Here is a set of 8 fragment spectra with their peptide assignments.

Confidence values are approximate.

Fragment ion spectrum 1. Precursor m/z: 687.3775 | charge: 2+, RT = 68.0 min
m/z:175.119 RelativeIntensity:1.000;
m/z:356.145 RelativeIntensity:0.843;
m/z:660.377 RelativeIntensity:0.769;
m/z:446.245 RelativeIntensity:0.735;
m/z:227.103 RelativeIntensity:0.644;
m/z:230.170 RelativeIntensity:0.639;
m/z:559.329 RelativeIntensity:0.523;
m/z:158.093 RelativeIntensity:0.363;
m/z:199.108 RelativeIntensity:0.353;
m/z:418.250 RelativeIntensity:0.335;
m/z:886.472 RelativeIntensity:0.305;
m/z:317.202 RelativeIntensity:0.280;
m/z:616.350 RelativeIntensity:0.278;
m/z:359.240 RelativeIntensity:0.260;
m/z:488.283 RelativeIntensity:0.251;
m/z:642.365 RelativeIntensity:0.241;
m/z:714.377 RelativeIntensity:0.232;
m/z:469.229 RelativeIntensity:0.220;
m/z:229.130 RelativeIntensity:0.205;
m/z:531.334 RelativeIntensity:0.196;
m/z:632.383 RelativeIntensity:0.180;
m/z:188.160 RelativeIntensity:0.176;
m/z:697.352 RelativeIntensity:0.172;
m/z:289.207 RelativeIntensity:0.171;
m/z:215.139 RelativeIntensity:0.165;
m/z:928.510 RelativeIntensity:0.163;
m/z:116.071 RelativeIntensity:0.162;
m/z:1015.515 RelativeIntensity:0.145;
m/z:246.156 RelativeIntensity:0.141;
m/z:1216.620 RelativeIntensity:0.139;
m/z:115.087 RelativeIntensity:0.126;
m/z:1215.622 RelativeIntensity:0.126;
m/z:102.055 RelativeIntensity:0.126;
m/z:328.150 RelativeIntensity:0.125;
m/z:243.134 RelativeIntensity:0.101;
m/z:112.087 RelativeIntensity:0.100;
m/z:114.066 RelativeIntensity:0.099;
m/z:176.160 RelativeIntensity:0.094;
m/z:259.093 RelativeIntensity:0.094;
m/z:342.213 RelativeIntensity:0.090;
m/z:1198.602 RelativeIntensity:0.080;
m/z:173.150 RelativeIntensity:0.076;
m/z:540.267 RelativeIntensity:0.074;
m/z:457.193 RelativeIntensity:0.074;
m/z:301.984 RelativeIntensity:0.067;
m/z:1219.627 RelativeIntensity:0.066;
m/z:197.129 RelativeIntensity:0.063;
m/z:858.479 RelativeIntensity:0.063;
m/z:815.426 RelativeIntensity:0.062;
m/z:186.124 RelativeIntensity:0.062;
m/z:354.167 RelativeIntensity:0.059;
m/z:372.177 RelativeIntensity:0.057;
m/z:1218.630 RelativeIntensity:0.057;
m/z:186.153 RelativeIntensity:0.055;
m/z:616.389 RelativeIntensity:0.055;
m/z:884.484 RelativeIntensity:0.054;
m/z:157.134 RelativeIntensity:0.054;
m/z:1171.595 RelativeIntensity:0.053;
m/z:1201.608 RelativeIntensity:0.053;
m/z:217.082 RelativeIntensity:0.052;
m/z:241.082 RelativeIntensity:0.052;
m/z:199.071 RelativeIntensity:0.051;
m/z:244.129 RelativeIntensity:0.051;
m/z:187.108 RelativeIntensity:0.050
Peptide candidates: {"[+229.1629]-SELTPEELAR": "99%"}
Fragment annotation: 102.055 = E immonium | 112.087 = R-17 immonium | 158.093 = y1-17 | 175.119 = y1 | 197.129 = internal LT-18 | 199.108 = internal TP | 215.139 = internal LT | 227.103 = internal PE | 229.130 = y2-17 | 230.170 = whole tag | 241.082 = internal EE-18 | 243.134 = internal EL | 246.156 = y2 | 259.093 = internal EE | 289.207 = a1 | 317.202 = b1 | 328.150 = internal TPE | 342.213 = y3-17 | 354.167 = internal EEL-18 | 356.145 = internal PEE | 359.240 = y3 | 372.177 = internal EEL | 418.250 = a2 | 446.245 = b2 | 457.193 = internal TPEE | 469.229 = internal PEEL | 488.283 = y4 | 531.334 = a3 | 540.267 = internal PEELA | 559.329 = b3 | 632.383 = a4 | 642.365 = b4-18 | 660.377 = b4 | 697.352 = y6-17 | 714.377 = y6 | 815.426 = y7 | 858.479 = a6 | 886.472 = b6 | 928.510 = y8 | 1015.515 = b7

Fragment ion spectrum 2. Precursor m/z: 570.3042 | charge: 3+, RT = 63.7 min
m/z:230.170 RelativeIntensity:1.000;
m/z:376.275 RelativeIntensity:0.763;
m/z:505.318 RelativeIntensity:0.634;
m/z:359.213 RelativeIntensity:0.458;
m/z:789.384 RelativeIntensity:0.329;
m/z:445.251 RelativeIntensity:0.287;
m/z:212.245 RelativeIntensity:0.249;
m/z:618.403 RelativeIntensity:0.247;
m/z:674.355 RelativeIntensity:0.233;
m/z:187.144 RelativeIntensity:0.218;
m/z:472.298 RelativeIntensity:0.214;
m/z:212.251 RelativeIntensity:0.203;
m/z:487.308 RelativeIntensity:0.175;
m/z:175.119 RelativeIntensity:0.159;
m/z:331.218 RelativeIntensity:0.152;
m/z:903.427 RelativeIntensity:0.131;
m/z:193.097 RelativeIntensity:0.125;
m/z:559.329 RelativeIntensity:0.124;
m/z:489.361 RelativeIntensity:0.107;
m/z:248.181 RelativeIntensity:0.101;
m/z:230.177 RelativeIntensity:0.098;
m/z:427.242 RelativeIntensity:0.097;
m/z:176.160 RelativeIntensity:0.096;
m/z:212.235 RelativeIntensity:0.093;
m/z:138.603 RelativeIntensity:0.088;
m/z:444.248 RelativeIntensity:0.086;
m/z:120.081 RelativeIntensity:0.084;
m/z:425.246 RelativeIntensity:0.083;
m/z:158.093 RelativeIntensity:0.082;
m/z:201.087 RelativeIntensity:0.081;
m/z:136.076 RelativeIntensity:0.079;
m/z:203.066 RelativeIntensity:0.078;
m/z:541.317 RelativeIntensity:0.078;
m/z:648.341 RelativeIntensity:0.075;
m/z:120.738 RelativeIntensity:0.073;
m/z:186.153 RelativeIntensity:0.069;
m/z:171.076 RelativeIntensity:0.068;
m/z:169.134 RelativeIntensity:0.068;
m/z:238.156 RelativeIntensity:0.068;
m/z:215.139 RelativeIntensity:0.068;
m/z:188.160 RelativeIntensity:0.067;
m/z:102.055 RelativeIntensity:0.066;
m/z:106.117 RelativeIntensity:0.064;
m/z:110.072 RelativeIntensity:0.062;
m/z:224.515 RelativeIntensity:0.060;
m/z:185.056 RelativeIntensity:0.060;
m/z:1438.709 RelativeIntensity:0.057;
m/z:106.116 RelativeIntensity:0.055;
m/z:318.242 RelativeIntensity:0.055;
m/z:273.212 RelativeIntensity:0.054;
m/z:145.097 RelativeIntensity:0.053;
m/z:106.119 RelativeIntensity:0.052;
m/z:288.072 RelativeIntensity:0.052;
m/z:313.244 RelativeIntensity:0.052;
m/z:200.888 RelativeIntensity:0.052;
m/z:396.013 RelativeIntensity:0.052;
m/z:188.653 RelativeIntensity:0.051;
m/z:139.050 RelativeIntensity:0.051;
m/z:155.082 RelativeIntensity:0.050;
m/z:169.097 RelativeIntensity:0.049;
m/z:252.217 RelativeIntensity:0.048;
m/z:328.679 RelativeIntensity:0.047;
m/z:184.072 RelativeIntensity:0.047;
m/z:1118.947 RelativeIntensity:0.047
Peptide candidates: {"[+229.1629]-ELSDDNSTIEK[+229.1629]": "99%"}
Fragment annotation: 102.055 = E immonium | 185.056 = internal SD-18 | 187.144 = internal TI-28 | 203.066 = internal SD | 215.139 = internal TI | 230.170 = whole tag | 331.218 = a1 | 359.213 = b1 | 376.275 = y1 | 472.298 = b2 | 487.308 = y2-18 | 505.318 = y2 | 541.317 = b3-18 | 559.329 = b3 | 618.403 = y3 | 674.355 = b4 | 789.384 = b5 | 903.427 = b6

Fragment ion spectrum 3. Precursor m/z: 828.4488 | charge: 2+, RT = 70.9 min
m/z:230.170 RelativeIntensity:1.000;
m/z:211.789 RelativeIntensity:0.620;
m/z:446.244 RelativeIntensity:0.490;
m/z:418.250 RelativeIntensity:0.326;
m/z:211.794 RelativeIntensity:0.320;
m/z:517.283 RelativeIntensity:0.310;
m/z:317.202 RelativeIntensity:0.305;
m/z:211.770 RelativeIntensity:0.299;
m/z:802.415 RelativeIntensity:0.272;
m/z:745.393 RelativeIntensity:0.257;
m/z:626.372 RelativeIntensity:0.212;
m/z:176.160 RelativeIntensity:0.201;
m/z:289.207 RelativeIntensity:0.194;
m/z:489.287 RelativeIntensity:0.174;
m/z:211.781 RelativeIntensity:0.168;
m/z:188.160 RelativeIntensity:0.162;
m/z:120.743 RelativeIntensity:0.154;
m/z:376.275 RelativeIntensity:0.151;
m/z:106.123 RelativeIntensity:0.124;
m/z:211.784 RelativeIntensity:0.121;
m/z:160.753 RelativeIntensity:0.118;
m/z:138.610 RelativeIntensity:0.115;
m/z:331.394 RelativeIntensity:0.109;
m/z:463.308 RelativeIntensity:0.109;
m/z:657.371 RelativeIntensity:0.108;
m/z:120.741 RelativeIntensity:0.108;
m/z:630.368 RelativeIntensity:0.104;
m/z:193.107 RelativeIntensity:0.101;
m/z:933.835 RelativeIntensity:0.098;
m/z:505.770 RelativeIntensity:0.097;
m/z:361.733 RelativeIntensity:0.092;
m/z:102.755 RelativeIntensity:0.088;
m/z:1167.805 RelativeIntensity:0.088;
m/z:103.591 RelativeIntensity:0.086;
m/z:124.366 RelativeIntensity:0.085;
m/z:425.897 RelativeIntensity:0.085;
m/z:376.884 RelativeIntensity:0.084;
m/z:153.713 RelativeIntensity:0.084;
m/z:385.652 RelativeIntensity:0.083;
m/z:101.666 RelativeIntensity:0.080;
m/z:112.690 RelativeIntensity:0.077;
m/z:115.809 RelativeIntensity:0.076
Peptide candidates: {"[+229.1629]-SEALDGIDYSK[+229.1629]": "99%"}
Fragment annotation: 230.170 = whole tag | 289.207 = a1 | 317.202 = b1 | 376.275 = y1 | 418.250 = a2 | 446.244 = b2 | 463.308 = y2 | 489.287 = a3 | 517.283 = b3 | 626.372 = y3 | 630.368 = b4 | 745.393 = b5 | 802.415 = b6

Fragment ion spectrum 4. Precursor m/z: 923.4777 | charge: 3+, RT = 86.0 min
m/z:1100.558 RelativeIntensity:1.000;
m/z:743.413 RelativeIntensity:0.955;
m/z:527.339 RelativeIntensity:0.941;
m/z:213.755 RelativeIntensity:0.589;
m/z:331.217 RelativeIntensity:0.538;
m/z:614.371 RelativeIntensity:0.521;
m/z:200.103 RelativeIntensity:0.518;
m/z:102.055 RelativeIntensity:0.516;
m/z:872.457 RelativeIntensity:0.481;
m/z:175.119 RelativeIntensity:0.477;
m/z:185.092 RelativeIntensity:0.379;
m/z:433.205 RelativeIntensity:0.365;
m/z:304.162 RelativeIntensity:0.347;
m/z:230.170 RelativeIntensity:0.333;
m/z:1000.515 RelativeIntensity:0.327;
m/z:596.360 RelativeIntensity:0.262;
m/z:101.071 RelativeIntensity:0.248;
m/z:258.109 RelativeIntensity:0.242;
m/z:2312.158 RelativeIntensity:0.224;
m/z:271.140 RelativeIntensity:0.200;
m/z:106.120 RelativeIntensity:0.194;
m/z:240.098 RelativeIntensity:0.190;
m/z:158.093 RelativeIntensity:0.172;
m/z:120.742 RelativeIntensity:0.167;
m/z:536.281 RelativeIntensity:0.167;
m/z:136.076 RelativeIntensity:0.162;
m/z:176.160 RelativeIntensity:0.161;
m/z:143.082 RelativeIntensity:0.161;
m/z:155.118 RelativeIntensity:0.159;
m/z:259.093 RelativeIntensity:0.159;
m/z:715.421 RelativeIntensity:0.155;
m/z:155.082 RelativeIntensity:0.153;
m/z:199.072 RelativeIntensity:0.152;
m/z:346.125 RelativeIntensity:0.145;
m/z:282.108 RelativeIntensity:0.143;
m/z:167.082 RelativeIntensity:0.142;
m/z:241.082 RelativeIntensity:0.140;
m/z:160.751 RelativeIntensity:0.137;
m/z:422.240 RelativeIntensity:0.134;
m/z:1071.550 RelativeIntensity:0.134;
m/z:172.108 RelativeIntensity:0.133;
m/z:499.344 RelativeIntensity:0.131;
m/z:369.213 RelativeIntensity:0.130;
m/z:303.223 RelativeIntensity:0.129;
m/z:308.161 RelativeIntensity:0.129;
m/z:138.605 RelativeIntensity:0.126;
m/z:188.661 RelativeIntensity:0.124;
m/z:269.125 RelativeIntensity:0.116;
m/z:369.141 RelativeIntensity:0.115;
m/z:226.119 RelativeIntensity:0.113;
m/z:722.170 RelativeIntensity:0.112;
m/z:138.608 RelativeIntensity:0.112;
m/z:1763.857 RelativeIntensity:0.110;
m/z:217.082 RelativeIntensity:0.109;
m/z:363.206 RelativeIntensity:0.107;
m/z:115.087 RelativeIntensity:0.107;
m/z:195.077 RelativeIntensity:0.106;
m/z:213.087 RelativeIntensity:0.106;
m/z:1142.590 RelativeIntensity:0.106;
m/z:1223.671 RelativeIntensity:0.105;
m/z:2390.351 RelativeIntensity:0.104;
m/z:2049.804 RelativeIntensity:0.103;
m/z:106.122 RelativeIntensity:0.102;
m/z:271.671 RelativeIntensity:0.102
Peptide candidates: {"[+229.1629]-TPVSEEQAAQAVLDPSIAALDEER": "99%"}
Fragment annotation: 101.071 = Q immonium | 102.055 = E immonium | 115.087 = internal AA-28 | 143.082 = internal AA | 158.093 = y1-17 | 167.082 = internal PS-18 | 172.108 = internal QA-28 | 175.119 = y1 | 185.092 = internal PS | 199.072 = internal SE-18 | 200.103 = internal QA | 213.087 = internal DP | 217.082 = internal SE | 230.170 = whole tag | 240.098 = internal EQ-18 | 241.082 = internal EE-18 | 258.109 = internal EQ | 259.093 = internal EE | 271.140 = internal QAA | 303.223 = a1 | 304.162 = y2 | 331.217 = b1 | 346.125 = internal SEE | 369.213 = internal PSIA | 433.205 = y3 | 499.344 = a3 | 527.339 = b3 | 596.360 = b4-18 | 614.371 = b4 | 715.421 = a5 | 743.413 = b5 | 872.457 = b6 | 1000.515 = b7 | 1071.550 = b8 | 1100.558 = y10 | 1142.590 = b9

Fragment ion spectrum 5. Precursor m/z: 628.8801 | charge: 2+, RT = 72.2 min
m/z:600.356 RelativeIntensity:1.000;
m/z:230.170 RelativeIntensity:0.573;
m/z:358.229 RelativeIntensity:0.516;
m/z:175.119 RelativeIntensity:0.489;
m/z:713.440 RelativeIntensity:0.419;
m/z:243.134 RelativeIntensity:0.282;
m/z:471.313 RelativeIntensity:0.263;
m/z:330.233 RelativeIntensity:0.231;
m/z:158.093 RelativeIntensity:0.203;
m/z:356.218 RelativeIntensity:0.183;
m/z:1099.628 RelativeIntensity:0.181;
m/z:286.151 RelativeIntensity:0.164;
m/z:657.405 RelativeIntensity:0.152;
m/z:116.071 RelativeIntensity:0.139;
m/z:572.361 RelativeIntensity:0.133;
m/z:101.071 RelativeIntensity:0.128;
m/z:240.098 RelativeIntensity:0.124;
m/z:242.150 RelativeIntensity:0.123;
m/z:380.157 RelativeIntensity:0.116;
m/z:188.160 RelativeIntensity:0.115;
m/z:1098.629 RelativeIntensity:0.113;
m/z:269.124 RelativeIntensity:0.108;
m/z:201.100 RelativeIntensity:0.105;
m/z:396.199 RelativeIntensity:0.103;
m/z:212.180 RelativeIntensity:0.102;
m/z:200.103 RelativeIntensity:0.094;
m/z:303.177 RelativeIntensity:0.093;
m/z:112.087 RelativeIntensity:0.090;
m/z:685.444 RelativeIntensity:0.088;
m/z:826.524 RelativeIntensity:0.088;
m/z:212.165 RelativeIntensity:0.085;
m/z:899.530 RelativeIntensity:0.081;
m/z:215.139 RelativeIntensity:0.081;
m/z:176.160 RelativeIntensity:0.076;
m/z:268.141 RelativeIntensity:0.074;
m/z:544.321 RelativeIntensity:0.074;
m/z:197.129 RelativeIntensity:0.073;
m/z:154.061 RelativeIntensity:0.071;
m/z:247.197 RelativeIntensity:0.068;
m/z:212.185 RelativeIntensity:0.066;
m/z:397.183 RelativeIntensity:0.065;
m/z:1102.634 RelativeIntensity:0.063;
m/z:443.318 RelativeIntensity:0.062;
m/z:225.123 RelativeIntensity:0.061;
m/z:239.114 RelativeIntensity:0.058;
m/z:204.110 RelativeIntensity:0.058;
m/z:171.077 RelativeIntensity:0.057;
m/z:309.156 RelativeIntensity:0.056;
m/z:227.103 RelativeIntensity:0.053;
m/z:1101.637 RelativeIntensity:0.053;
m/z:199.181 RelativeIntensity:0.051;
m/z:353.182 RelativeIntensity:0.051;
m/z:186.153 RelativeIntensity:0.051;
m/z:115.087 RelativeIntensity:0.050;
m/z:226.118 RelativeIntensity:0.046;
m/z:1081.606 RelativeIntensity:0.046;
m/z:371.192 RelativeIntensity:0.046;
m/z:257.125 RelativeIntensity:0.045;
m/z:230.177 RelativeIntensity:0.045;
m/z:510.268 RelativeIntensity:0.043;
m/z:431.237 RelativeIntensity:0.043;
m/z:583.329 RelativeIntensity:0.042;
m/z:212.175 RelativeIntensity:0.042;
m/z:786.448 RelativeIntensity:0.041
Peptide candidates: {"[+229.1629]-QLELLQQR": "99%"}
Fragment annotation: 101.071 = Q immonium | 112.087 = R-17 immonium | 158.093 = y1-17 | 175.119 = y1 | 215.139 = internal LE-28 | 225.123 = internal LE-18 | 230.170 = whole tag | 242.150 = internal LQ | 243.134 = internal LE | 257.125 = internal QQ | 286.151 = y2-17 | 303.177 = y2 | 330.233 = a1 | 356.218 = internal LEL | 358.229 = b1 | 431.237 = y3 | 443.318 = a2 | 471.313 = b2 | 544.321 = y4 | 572.361 = a3 | 583.329 = b3-17 | 600.356 = b3 | 657.405 = y5 | 685.444 = a4 | 713.440 = b4 | 786.448 = y6 | 826.524 = b5 | 899.530 = y7

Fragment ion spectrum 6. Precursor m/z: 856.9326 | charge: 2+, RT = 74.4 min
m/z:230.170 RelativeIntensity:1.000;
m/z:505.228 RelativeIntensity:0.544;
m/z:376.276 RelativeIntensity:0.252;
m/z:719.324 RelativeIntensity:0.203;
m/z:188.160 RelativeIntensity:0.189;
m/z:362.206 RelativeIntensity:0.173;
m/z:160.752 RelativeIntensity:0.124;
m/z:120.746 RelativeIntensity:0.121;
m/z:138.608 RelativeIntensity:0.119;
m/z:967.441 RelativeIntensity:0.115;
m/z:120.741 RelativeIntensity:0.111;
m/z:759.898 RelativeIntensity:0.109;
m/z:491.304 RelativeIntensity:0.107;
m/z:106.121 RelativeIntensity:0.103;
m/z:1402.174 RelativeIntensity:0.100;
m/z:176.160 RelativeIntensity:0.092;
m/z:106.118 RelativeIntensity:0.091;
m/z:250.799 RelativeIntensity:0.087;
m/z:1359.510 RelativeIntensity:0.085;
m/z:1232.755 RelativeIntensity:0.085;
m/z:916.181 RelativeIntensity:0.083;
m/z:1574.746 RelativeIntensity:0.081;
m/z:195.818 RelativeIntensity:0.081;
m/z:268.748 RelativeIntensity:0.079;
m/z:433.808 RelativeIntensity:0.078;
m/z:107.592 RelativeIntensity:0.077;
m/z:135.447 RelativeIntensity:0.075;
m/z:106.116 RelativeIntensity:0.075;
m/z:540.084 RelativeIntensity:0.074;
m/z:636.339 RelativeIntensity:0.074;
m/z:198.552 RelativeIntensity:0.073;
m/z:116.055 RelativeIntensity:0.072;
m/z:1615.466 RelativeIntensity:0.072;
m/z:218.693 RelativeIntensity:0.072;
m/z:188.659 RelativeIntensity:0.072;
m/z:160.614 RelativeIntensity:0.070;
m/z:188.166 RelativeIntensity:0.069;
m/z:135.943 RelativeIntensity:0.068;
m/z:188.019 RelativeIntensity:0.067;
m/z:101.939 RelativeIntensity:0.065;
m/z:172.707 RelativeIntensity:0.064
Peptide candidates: {"[+229.1629]-C[+57.0215]DVDEFNLDK[+229.1629]": "90%"}
Fragment annotation: 230.170 = whole tag | 362.206 = a1 | 376.276 = y1 | 491.304 = y2 | 505.228 = b2 | 719.324 = b4

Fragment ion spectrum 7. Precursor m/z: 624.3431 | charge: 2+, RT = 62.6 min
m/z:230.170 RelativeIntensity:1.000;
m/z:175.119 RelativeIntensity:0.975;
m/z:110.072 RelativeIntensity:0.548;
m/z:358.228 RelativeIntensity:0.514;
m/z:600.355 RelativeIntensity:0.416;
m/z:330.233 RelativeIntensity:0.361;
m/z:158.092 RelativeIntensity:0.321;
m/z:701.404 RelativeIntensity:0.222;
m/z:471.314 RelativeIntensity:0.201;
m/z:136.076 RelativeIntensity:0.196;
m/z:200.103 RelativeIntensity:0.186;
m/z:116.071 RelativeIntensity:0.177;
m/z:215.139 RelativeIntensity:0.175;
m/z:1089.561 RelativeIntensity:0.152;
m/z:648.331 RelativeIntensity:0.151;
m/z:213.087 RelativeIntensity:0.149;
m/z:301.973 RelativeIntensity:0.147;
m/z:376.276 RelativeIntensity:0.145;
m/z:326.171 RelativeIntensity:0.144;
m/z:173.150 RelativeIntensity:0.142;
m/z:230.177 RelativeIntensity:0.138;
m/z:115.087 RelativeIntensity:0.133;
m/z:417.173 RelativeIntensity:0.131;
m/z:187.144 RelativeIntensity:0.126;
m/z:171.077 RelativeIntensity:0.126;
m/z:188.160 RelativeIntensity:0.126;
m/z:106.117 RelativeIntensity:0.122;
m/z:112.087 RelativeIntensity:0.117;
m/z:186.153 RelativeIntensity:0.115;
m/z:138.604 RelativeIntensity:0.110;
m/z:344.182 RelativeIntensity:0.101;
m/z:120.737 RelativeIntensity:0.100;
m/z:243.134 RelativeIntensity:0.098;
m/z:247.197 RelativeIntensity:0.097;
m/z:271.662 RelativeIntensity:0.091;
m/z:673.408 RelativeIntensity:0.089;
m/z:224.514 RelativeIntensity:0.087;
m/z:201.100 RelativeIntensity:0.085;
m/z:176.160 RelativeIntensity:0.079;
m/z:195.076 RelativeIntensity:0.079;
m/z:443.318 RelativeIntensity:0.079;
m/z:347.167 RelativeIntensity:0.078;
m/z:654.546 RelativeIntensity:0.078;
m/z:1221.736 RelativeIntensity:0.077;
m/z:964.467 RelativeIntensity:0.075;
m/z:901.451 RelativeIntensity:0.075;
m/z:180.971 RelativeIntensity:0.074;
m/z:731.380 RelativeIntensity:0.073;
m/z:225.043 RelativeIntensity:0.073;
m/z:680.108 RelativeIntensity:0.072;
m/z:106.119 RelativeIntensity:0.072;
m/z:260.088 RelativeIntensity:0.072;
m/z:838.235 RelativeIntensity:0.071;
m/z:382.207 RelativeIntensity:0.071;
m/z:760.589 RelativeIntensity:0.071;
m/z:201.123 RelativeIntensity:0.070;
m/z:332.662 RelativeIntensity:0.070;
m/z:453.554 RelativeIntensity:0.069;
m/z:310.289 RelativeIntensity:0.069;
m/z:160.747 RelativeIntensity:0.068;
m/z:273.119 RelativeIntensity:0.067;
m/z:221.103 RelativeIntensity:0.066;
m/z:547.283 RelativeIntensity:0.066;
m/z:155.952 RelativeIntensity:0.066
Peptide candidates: {"[+229.1629]-QLETLSGDR": "99%"}
Fragment annotation: 112.087 = R-17 immonium | 158.092 = y1-17 | 175.119 = y1 | 230.170 = whole tag | 260.088 = internal SGD | 273.119 = y2-17 | 326.171 = internal LET-18 | 330.233 = a1 | 344.182 = internal LET | 347.167 = y3 | 358.228 = b1 | 417.173 = y4-17 | 443.318 = a2 | 471.314 = b2 | 547.283 = y5 | 600.355 = b3 | 648.331 = y6 | 673.408 = a4 | 701.404 = b4

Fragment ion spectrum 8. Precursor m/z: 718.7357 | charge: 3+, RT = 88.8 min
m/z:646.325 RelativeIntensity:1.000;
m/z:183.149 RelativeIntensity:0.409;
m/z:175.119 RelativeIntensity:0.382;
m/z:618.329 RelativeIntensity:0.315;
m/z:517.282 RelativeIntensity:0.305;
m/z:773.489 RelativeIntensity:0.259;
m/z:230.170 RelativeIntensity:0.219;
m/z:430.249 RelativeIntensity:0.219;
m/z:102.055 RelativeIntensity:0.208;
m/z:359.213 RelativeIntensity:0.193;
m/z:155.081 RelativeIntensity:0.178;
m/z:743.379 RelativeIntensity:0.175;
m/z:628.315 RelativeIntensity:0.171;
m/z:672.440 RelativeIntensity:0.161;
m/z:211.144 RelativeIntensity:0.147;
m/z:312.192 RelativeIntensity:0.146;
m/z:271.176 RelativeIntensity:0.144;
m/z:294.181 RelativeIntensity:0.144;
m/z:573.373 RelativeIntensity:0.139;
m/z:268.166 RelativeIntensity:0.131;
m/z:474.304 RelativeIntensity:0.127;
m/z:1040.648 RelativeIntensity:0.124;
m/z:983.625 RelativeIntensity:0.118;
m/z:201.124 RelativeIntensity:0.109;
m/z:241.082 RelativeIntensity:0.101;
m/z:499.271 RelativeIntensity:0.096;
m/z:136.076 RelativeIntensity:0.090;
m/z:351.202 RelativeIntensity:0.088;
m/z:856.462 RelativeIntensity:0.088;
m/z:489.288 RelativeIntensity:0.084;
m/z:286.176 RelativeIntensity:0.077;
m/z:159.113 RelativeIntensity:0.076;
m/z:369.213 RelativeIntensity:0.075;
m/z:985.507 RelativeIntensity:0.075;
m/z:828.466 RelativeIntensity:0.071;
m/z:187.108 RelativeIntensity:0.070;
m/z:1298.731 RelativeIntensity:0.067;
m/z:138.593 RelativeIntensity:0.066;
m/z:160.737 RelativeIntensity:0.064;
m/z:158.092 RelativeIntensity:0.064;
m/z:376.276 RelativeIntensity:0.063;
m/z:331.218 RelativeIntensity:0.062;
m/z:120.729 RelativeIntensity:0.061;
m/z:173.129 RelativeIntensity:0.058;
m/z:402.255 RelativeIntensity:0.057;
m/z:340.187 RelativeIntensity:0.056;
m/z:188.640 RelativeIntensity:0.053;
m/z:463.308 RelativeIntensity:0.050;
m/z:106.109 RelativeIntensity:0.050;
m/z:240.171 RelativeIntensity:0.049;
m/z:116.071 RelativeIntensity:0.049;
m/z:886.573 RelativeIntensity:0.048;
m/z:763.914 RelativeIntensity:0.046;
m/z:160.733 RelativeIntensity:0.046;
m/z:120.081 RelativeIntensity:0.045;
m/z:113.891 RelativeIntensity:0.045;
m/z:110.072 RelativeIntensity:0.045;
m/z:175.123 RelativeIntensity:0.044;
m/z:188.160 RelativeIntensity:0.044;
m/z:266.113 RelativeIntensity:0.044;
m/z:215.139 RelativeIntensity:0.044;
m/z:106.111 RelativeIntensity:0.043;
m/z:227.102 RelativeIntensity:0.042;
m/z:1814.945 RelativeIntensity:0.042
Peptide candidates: {"[+229.1629]-EASEPIEEGPLTVVSVLR": "99%"}
Fragment annotation: 102.055 = E immonium | 155.081 = internal GP | 158.092 = y1-17 | 159.113 = internal VS-28 | 173.129 = internal TV-28 | 175.119 = y1 | 183.149 = internal PI-28 | 187.108 = internal VS | 201.124 = internal TV | 211.144 = internal PI | 215.139 = internal LT | 227.102 = internal EP | 230.170 = whole tag | 268.166 = internal GPL | 271.176 = y2-17 | 286.176 = internal VVS | 294.181 = internal PLT-18 | 312.192 = internal PLT | 331.218 = a1 | 340.187 = internal EPI | 359.213 = b1 | 369.213 = internal GPLT | 402.255 = a2 | 430.249 = b2 | 474.304 = y4 | 489.288 = a3 | 499.271 = b3-18 | 517.282 = b3 | 573.373 = y5 | 618.329 = a4 | 628.315 = b4-18 | 646.325 = b4 | 672.440 = y6 | 743.379 = b5 | 773.489 = y7 | 828.466 = a6 | 856.462 = b6 | 886.573 = y8 | 983.625 = y9 | 985.507 = b7 | 1040.648 = y10 | 1298.731 = y12

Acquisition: Species: Drosophila melanogaster. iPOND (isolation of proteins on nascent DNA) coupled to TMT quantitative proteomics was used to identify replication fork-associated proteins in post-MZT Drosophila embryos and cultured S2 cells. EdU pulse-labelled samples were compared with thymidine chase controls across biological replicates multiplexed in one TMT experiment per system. Recorded for this sample: material: whole embryos; time: 3-5 h after egg laying (post-MZT); extract: iPOND streptavidin pull-down of EdU-labelled nascent chromatin; multiplexed conditions: EdU pulse and thymidine chase replicates. Digest: trypsin. These are HCD spectra.